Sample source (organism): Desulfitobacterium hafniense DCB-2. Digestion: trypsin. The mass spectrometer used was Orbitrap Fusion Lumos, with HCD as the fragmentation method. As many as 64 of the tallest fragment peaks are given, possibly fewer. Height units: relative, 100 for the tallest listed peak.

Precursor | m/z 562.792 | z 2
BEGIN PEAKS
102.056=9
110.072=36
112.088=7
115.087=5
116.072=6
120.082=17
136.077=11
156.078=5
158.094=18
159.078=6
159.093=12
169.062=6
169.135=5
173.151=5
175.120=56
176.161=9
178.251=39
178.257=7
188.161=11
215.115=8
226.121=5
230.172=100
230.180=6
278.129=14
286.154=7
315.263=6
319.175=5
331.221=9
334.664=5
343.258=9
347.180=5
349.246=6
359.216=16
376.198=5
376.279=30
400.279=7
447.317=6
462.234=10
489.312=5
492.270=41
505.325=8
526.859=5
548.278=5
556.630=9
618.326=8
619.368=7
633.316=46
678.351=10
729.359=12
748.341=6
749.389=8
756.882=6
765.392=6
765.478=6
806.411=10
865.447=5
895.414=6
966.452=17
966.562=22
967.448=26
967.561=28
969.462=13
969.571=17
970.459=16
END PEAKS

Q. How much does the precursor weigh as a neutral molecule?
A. With 1.00728 as the proton mass, (m/z − 1.00728) × 2 = 1123.569 Da.

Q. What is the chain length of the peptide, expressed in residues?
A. Residues: 8.

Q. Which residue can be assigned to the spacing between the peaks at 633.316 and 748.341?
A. The two peaks differ by 115.025; this matches aspartate (D), residue mass 115.027.

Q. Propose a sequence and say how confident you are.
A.
1) [TMT6plex]-FDWAGSGR	99%

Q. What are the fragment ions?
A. tag ion = 230.172, y1 = 175.120, y6 = 633.316, b2 = 492.270, y1-NH3 = 158.094, imm(F) = 120.082, imm(W) = 159.093, b3 = 678.351, b5 = 806.411, b4 = 749.389, y2-NH3 = 215.115, imm(R-NH3) = 112.088, y7 = 748.341, a1 = 349.246, y4 = 376.198, y3 = 319.175

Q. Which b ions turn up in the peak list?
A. b2, b3, b4 and b5.